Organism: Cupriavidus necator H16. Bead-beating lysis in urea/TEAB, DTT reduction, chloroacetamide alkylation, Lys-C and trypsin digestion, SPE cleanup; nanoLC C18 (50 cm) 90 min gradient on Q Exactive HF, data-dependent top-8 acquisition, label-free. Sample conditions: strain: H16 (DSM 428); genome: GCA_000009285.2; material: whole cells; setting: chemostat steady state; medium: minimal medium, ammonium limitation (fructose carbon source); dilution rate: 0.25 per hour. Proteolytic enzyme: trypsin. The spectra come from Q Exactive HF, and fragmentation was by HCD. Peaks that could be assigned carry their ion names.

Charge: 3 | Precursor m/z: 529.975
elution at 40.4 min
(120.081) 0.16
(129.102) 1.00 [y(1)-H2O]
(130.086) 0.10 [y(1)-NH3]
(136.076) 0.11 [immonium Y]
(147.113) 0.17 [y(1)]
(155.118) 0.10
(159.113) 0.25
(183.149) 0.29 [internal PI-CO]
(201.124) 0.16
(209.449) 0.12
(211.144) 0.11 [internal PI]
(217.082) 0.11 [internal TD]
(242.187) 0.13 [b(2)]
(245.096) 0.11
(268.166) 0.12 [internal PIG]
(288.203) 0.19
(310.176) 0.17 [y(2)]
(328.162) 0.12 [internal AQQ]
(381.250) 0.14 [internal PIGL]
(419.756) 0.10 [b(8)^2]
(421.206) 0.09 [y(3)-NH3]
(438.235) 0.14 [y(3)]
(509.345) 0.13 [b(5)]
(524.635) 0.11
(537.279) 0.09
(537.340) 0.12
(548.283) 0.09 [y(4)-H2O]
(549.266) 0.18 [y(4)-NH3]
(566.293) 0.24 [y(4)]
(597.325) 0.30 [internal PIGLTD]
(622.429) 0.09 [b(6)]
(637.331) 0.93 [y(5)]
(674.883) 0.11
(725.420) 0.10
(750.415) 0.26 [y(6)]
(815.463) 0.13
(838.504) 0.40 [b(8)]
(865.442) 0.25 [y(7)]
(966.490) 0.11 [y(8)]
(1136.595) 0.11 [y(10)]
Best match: IKPIGLTDIAQQYK [confident]
Theoretical neutral mass: 1586.9032 Da
Matched intensity: 77%
Bond coverage: 11 of 13
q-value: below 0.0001
Taxon: Cupriavidus necator
Measured neutral mass: 1586.903 Da
Stretches of unproven order: I1-K2, P3-I4